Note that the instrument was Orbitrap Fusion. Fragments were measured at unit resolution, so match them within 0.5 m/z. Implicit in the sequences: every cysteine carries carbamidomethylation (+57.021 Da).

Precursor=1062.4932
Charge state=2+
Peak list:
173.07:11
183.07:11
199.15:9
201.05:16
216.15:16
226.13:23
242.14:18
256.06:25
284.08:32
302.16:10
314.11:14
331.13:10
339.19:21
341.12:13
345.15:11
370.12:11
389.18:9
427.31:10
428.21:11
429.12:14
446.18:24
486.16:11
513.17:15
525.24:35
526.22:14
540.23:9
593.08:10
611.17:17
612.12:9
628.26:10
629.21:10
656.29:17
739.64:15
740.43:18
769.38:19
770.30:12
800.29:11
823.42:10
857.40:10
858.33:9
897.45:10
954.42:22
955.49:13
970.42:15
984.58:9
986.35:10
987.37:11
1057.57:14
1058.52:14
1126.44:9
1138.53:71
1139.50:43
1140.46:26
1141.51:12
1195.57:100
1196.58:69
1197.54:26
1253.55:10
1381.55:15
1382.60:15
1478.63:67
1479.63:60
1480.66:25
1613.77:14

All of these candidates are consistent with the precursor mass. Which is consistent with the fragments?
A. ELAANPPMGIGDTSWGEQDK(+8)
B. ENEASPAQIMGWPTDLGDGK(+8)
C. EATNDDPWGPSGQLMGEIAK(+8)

Option: C; peptide: EATNDDPWGPSGQLMGEIAK(+8). Totals of matched b and y ions: 3 for A, 3 for B and 15 for C.

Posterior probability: 0.99
Assigned peaks: 1195.57 = y12; 1138.53 = y11; 1196.58 = y12 isotope; 1478.63 = y14; 1479.63 = y14 isotope; 1139.50 = y11 isotope; 525.24 = y5; 284.08 = b3-H2O; 226.13 = y2; 954.42 = y9; 339.19 = y3; 769.38 = y7; 656.29 = y6; 201.05 = b2; 1382.60 = y13 isotope; 513.17 = b5-H2O; 1381.55 = y13; 526.22 = y5 isotope; 955.49 = y9 isotope; 770.30 = y7 isotope; 173.07 = a2; 183.07 = b2-H2O; 986.35 = b9; 897.45 = y8; 628.26 = b6-H2O; 302.16 = b3